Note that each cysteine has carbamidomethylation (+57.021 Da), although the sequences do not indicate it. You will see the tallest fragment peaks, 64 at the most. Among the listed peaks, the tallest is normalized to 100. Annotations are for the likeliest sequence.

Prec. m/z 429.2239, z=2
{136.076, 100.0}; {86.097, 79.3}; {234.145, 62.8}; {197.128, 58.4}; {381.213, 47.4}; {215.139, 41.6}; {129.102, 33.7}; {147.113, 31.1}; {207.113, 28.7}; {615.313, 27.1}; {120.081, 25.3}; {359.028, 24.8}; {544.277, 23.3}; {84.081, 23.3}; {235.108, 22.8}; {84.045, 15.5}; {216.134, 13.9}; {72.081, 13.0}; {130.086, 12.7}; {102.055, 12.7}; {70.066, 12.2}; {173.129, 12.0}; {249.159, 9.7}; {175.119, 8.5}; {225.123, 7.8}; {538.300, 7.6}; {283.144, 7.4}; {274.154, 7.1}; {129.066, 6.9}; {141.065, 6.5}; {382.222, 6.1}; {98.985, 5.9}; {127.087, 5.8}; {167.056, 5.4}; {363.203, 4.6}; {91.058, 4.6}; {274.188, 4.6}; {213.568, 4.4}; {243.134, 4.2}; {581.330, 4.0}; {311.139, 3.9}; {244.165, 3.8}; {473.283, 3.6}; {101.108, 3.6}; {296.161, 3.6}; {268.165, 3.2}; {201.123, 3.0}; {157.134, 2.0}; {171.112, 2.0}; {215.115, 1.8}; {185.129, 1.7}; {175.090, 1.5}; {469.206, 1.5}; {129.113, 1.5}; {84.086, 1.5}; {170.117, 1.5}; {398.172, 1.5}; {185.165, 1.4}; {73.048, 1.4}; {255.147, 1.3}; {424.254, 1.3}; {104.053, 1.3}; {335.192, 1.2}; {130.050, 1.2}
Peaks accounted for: 136.076 -> imm. Y | 86.097 -> imm. L/I | 234.145 -> y2 | 381.213 -> y3 | 215.139 -> a2 | 129.102 -> y1-H2O | 147.113 -> y1 | 207.113 -> internal AY-CO | 615.313 -> y5 | 120.081 -> imm. F | 544.277 -> y4 | 84.081 -> imm. K-NH3 | 235.108 -> internal AY | 84.045 -> imm. E-H2O | 216.134 -> y2-H2O | 130.086 -> y1-NH3 | 102.055 -> a1 | 225.123 -> b2-H2O | 283.144 -> internal YF-CO | 363.203 -> y3-H2O | 243.134 -> b2 | 311.139 -> internal YF | 101.108 -> imm. K | 296.161 -> b3-H2O | 157.134 -> internal LA-CO | 185.129 -> internal LA | 469.206 -> internal AYFS | 398.172 -> internal YFS
Peptide candidates:
1. ELAYFSK - confident
Formula: C41H60N8O12 | Precursor mass error: +0.2 ppm | Bond coverage: 5 of 6 | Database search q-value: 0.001 | Protein: Phosphoglycerate kinase (DPMN_103136, A0A9D4H9A4) | Position in protein: 191-197 | Stretches of unproven order: E1-L2

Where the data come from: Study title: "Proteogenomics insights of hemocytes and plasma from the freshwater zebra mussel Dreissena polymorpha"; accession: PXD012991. Species: Dreissena polymorpha. Protease used: trypsin. Measured on Q Exactive.